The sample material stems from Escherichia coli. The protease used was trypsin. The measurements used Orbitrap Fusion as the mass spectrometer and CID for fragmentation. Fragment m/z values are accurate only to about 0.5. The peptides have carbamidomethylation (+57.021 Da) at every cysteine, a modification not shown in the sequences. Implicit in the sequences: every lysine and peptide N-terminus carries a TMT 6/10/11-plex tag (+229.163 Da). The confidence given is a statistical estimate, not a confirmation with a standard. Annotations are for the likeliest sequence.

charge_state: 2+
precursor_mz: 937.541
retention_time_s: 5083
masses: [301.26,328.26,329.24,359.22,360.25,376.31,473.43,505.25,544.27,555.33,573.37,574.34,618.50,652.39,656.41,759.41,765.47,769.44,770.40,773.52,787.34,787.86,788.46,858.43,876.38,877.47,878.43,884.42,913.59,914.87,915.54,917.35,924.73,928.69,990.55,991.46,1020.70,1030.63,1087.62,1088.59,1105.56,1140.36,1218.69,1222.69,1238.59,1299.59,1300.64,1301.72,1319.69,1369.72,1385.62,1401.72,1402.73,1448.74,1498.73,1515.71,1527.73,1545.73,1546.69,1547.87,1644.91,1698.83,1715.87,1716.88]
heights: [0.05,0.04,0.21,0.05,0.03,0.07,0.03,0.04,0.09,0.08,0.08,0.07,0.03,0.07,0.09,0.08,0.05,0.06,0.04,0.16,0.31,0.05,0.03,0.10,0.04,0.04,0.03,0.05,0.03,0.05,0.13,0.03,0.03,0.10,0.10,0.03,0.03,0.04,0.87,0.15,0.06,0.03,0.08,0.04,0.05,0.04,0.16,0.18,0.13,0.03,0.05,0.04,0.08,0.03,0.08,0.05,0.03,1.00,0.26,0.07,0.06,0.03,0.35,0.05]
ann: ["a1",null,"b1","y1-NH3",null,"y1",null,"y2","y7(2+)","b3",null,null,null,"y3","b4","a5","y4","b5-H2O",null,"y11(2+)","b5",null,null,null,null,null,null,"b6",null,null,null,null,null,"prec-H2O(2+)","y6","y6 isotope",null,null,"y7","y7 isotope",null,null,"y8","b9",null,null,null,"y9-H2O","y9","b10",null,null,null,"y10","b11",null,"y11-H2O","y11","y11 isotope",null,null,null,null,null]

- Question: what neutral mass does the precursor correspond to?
  Mass (neutral) 1873.067 Da, computed as (m/z − 1.00728) × 2.

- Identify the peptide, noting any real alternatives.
  VPETMPPQLFEK
How sure: high

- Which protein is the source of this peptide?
  NAD(P)H dehydrogenase (quinone) (wrbA, P0A8G6), residues 39 to 50.

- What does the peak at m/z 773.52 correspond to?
  The ion y11(2+) accounts for m/z 773.52: the last 11 residues (PETMPPQLFEK), charge 2+.